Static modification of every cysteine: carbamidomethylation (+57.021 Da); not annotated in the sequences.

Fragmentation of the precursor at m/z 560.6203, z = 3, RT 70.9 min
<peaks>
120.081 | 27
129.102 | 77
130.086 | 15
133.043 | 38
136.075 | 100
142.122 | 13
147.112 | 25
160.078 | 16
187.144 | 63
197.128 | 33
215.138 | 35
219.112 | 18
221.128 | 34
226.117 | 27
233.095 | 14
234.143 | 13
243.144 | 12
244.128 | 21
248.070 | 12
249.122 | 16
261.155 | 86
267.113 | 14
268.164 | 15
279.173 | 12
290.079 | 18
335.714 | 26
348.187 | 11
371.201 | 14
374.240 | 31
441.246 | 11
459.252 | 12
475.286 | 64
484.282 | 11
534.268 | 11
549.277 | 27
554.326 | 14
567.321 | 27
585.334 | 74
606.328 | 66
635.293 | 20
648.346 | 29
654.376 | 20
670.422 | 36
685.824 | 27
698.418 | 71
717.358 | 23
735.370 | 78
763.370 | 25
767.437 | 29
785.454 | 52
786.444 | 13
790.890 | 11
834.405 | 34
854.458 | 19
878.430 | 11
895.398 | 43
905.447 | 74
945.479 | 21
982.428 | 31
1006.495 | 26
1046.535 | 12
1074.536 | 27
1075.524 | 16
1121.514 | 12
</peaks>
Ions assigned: 129.102: y1-H2O, 130.086: y1-NH3, 133.043: immonium C(cam), 147.112: y1, 187.144: int. LT-CO, 197.128: int. LT-H2O, 215.138: int. LT, 233.095: int. MT, 243.144: y2-H2O, 244.128: y2-NH3, 248.070: int. SC, 261.155: y2, 290.079: int. CE, 371.201: b3, 374.240: y3, 475.286: y4, 484.282: b4, 567.321: b5-H2O, 585.334: b5, 606.328: y5, 670.422: a6, 698.418: b6, 717.358: y6-H2O, 735.370: y6, 767.437: b7-H2O, 785.454: b7, 790.890: y13++, 895.398: y7, 945.479: b8, 982.428: y8
Assignment: VDRLTLSCEMTINK [99%]
Modified residues: only the fixed ones | Mass error: +0.5 ppm | Backbone bonds with an ion: 12 of 13 | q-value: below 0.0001 | Source protein: Ribonuclease R (rnr, A0ABM5M0Y5) | Taxon: Bacillus atrophaeus

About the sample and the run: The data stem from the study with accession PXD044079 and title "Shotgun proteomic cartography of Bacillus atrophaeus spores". The sample was sourced from Bacillus atrophaeus ATCC 9372. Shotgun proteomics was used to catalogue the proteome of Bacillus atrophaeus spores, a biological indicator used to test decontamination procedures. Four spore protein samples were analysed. Conditions of this sample: strain: ATCC 9372; material: spores; extract: SDS-PAGE single band, trypsin digest. Cleaved with trypsin. Analysis was carried out on Q Exactive HF.